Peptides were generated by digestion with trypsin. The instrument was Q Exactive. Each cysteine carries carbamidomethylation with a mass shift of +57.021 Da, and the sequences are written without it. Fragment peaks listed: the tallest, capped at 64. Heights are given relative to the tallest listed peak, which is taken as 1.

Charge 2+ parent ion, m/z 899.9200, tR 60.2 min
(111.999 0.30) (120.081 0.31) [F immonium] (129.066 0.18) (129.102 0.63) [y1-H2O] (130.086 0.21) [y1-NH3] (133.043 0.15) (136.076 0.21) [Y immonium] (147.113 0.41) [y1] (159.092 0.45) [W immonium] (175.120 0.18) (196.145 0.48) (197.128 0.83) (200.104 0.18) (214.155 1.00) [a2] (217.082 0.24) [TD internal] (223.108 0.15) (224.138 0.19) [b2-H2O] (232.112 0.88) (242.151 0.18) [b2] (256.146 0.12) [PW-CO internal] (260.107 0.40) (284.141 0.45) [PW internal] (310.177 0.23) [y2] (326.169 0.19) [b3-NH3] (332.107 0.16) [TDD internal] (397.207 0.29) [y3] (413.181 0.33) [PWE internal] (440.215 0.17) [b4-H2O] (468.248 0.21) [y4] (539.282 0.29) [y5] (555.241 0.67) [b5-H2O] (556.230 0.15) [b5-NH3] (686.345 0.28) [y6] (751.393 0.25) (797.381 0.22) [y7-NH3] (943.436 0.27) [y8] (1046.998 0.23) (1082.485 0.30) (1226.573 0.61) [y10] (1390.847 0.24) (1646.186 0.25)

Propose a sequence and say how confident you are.
QLTDDPWEQFAASYK
Estimated confidence: 0.99

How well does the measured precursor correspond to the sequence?
Theoretical m/z = 899.9178, thus error = +2.5 ppm.